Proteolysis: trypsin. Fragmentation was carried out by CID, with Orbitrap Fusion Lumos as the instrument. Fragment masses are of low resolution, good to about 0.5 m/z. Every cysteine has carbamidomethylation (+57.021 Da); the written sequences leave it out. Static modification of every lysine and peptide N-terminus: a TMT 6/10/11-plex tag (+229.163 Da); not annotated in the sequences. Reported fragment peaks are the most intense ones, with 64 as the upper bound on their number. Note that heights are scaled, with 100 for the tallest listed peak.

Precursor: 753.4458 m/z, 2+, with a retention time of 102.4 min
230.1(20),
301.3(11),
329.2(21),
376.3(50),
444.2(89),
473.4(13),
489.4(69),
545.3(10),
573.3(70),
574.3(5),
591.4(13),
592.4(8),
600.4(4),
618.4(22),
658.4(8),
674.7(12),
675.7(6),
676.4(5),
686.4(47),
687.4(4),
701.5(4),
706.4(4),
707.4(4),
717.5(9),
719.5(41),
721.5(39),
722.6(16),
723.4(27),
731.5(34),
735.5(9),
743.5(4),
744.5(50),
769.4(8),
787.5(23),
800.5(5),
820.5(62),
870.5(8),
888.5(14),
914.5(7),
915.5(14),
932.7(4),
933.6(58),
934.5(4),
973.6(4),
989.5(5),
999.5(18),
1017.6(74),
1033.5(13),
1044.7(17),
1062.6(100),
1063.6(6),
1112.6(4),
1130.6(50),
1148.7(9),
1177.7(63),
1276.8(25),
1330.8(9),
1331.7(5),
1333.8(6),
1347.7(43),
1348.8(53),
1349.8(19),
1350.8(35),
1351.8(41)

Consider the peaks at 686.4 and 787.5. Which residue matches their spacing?
The residue matching the gap of 101.1 is threonine (T), residue mass 101.0.

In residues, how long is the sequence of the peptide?
9 residues.

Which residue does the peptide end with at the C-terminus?
Lysine, i.e. K.

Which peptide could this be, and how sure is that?
VDELTTEIK (99%)

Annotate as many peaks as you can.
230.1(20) [unassigned],
301.3(11) [a1],
329.2(21) [b1],
376.3(50) [y1],
444.2(89) [b2],
473.4(13) [unassigned],
489.4(69) [y2],
545.3(10) [a3],
573.3(70) [b3],
574.3(5) [b3 iso1],
591.4(13) [unassigned],
592.4(8) [unassigned],
600.4(4) [y3-H2O],
618.4(22) [y3],
658.4(8) [a4],
674.7(12) [unassigned],
675.7(6) [unassigned],
676.4(5) [unassigned],
686.4(47) [b4],
687.4(4) [b4 iso1],
701.5(4) [y4-H2O],
706.4(4) [unassigned],
707.4(4) [unassigned],
717.5(9) [unassigned],
719.5(41) [y4],
721.5(39) [unassigned],
722.6(16) [unassigned],
723.4(27) [unassigned],
731.5(34) [unassigned],
735.5(9) [unassigned],
743.5(4) [unassigned],
744.5(50) [precursor-H2O++],
769.4(8) [b5-H2O],
787.5(23) [b5],
800.5(5) [unassigned],
820.5(62) [y5],
870.5(8) [b6-H2O],
888.5(14) [b6],
914.5(7) [unassigned],
915.5(14) [y6-H2O],
932.7(4) [unassigned],
933.6(58) [y6],
934.5(4) [y6 iso1],
973.6(4) [unassigned],
989.5(5) [a7],
999.5(18) [b7-H2O],
1017.6(74) [b7],
1033.5(13) [unassigned],
1044.7(17) [y7-H2O],
1062.6(100) [y7],
1063.6(6) [y7 iso1],
1112.6(4) [b8-H2O],
1130.6(50) [b8],
1148.7(9) [unassigned],
1177.7(63) [y8],
1276.8(25) [unassigned],
1330.8(9) [unassigned],
1331.7(5) [unassigned],
1333.8(6) [unassigned],
1347.7(43) [unassigned],
1348.8(53) [unassigned],
1349.8(19) [unassigned],
1350.8(35) [unassigned],
1351.8(41) [unassigned]

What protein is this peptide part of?
Centromere protein F (CENPF, P49454), residues 2836 to 2844.

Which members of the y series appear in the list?
y1, y2, y3, y4, y5, y6, y7 and y8.